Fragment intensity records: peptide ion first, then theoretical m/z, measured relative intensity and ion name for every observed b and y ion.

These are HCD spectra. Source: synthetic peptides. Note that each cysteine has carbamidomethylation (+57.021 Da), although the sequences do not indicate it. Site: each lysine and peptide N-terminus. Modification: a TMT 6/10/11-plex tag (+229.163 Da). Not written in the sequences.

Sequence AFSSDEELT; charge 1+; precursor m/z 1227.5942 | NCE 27
301.207 [11.0] = b1
448.276 [15.0] = b2
535.308 [12.0] = b3
622.340 [8.0] = b4
737.367 [53.0] = b5
866.409 [32.0] = b6
927.394 [2.0] = y8
995.452 [89.0] = b7
1108.536 [100.0] = b8

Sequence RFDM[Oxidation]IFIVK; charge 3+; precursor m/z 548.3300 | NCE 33
238.176 [1.0] = y2 2+
294.718 [1.0] = y3 2+
324.687 [100.0] = b3 2+
376.276 [41.0] = y1
398.205 [21.0] = b4 2+
454.747 [12.0] = b5 2+
475.344 [75.0] = y2
528.281 [36.0] = b6 2+
584.823 [20.0] = b7 2+
588.428 [39.0] = y3
634.357 [6.0] = b8 2+
648.367 [3.0] = b3
735.497 [23.0] = y4
795.402 [2.0] = b4
848.581 [5.0] = y5
908.486 [3.0] = b5
995.616 [5.0] = y6
1055.555 [2.0] = b6
1168.639 [2.0] = b7

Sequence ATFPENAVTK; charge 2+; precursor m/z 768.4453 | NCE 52
301.207 [100.0] = b1
376.276 [18.0] = y1
402.255 [59.0] = b2
477.323 [16.0] = y2
549.323 [15.0] = b3
576.392 [3.0] = y3
647.429 [1.0] = y4
775.419 [3.0] = b5
889.462 [2.0] = b6

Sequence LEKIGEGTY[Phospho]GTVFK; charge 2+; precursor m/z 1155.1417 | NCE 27
343.254 [16.0] = b1
376.276 [100.0] = y1
472.297 [29.0] = b2
523.344 [75.0] = y2
622.413 [15.0] = y3
723.460 [7.0] = y4
780.482 [17.0] = y5
829.555 [40.0] = b3
893.973 [7.0] = b12 2+
919.497 [30.0] = y12 2+
942.639 [88.0] = b4
967.507 [14.0] = b13 2+
999.660 [18.0] = b5
1128.703 [78.0] = b6
1181.581 [59.0] = y8
1367.645 [31.0] = y10
1480.729 [10.0] = y11

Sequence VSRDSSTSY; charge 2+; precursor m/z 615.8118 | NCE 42
182.081 [100.0] = y1
269.113 [68.3] = y2
329.239 [48.3] = b1
344.203 [83.3] = b4 2+
387.719 [13.3] = b5 2+
416.271 [30.0] = b2
431.235 [15.0] = b6 2+
481.759 [18.3] = b7 2+
525.275 [43.3] = b8 2+
572.372 [8.3] = b3
687.399 [6.7] = b4
774.431 [6.7] = b5
815.353 [3.3] = y7
861.463 [6.7] = b6
902.385 [26.7] = y8
962.510 [5.0] = b7

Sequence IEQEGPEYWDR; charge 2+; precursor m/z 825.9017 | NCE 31
175.119 [100.0] = y1
290.146 [7.0] = y2
343.254 [44.0] = b1
472.297 [42.0] = b2
476.225 [7.0] = y3
600.355 [21.0] = b3
639.289 [36.0] = y4
729.398 [53.0] = b4
768.331 [1.0] = y5
786.419 [25.0] = b5
865.384 [9.0] = y6
922.405 [41.0] = y7
1012.515 [34.0] = b7
1051.448 [8.0] = y8
1175.578 [12.0] = b8
1179.506 [11.0] = y9
1308.549 [13.0] = y10
1476.684 [9.0] = b10

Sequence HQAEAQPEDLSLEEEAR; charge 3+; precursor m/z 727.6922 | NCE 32
175.119 [7.0] = y1
246.156 [15.0] = y2
248.147 [23.0] = b2 2+
283.666 [29.0] = b3 2+
348.187 [78.0] = b4 2+
367.229 [23.0] = b1
375.199 [15.0] = y3
383.706 [62.0] = b5 2+
447.735 [38.0] = b6 2+
473.746 [2.0] = y8 2+
495.288 [22.0] = b2
504.241 [17.0] = y4
560.783 [3.0] = b8 2+
566.325 [23.0] = b3
618.296 [14.0] = b9 2+
633.284 [29.0] = y5
644.307 [29.0] = y11 2+
674.838 [1.0] = b10 2+
695.367 [48.0] = b4
718.354 [2.0] = b11 2+
746.368 [28.0] = y6
766.405 [67.0] = b5
833.400 [72.0] = y7
894.463 [90.0] = b6
946.484 [31.0] = y8
1061.511 [44.0] = y9
1120.558 [1.0] = b8
1190.554 [19.0] = y10
1235.585 [3.0] = b9
1287.606 [100.0] = y11
1415.665 [1.0] = y12
1486.702 [1.0] = y13

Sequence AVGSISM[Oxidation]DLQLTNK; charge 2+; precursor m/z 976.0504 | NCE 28
301.207 [71.4] = b1
376.276 [57.1] = y1
400.276 [100.0] = b2
457.297 [28.6] = b3
490.319 [57.1] = y2
544.329 [42.8] = b4
591.366 [71.4] = y3
657.413 [57.1] = b5
704.450 [42.8] = y4
744.445 [28.6] = b6
832.509 [28.6] = y5
945.593 [85.7] = y6
1006.508 [42.8] = b8
1060.620 [14.3] = y7
1294.687 [14.3] = y9

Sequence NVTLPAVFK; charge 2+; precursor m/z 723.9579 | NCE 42
344.213 [100.0] = b1
376.276 [43.0] = y1
443.282 [48.0] = b2
523.344 [36.0] = y2
544.329 [72.0] = b3
622.413 [12.0] = y3
657.413 [25.0] = b4
693.450 [5.0] = y4
754.466 [2.0] = b5
790.502 [41.0] = y5
825.503 [7.0] = b6
903.586 [5.0] = y6
924.572 [3.0] = b7
1004.634 [3.0] = y7
1103.703 [1.0] = y8

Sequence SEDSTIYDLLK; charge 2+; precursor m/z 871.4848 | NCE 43
317.202 [26.0] = b1
376.276 [81.0] = y1
446.245 [26.0] = b2
489.360 [30.0] = y2
561.272 [100.0] = b3
602.444 [47.0] = y3
648.304 [30.0] = b4
717.471 [15.0] = y4
749.352 [61.0] = b5
862.436 [30.0] = b6
880.534 [15.0] = y5
993.618 [5.0] = y6
1025.499 [9.0] = b7
1094.666 [2.0] = y7
1140.526 [51.0] = b8
1181.698 [5.0] = y8
1253.610 [7.0] = b9
1366.694 [3.0] = b10

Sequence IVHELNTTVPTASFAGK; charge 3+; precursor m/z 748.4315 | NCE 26
290.194 [1.4] = b3 2+
354.716 [8.7] = b4 2+
376.276 [5.8] = y1
411.258 [8.7] = b5 2+
433.297 [36.2] = y2
442.323 [2.9] = b2
468.279 [29.0] = b6 2+
504.290 [58.0] = y8 2+
518.803 [23.2] = b7 2+
553.824 [7.2] = y9 2+
569.327 [24.6] = b8 2+
579.382 [4.3] = b3
618.861 [21.7] = b9 2+
651.403 [18.8] = y4
708.424 [5.8] = b4
717.911 [2.9] = b11 2+
738.435 [26.1] = y5
753.430 [2.9] = b12 2+
796.946 [2.9] = b13 2+
809.472 [10.1] = y6
821.508 [5.8] = b5
905.999 [1.4] = b15 2+
910.520 [5.8] = y7
935.551 [2.9] = b6
1007.572 [100.0] = y8
1036.599 [1.4] = b7
1106.641 [4.3] = y9
1137.646 [4.3] = b8
1207.688 [1.4] = y10
1236.715 [18.8] = b9

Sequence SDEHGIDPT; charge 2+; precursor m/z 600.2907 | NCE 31
120.066 [1.0] = y1
217.118 [43.0] = y2
332.145 [10.0] = y3
349.669 [17.0] = b4 2+
378.180 [36.0] = b5 2+
432.229 [11.0] = b2
434.722 [8.0] = b6 2+
492.235 [100.0] = b7 2+
540.762 [4.0] = b8 2+
561.272 [13.0] = b3
698.331 [12.0] = b4
755.352 [17.0] = b5
868.436 [18.0] = b6
983.463 [56.0] = b7

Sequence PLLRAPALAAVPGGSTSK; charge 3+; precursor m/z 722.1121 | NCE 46
355.250 [25.0] = b4 2+
376.276 [79.0] = y1
390.768 [8.0] = b5 2+
439.295 [7.0] = b6 2+
440.307 [46.0] = b2
463.308 [58.0] = y2
474.813 [44.0] = b7 2+
531.355 [76.0] = b8 2+
553.391 [55.0] = b3
564.355 [35.0] = y3
566.874 [100.0] = b9 2+
602.392 [33.0] = b10 2+
651.387 [19.0] = y4
708.409 [29.0] = y5
709.492 [15.0] = b4
765.430 [63.0] = y6
862.483 [70.0] = y7
948.619 [17.0] = b7
1061.703 [8.0] = b8
1132.740 [14.0] = b9
1203.777 [13.0] = b10